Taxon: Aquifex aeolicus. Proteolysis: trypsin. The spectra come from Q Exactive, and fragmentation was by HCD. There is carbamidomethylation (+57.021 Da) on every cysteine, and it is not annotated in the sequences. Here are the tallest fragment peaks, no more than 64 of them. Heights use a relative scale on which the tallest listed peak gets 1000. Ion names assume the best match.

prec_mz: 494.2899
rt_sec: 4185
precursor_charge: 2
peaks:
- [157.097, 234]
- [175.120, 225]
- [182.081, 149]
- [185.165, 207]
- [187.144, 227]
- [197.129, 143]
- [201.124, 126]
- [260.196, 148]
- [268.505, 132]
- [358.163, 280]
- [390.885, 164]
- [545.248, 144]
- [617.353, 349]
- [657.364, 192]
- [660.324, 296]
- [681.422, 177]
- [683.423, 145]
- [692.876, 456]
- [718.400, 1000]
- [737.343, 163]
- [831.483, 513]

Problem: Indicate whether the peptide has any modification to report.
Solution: The answer is no.

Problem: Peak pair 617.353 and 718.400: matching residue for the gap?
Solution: The residue matching the gap of 101.047 is threonine (T), residue mass 101.048.

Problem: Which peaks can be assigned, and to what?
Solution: y2 (260.196); y5 (617.353); y6 (718.400); y7 (831.483); b2 (157.097); EEV internal (358.163)

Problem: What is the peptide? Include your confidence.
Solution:
1. GVITEEVIK, probability 0.99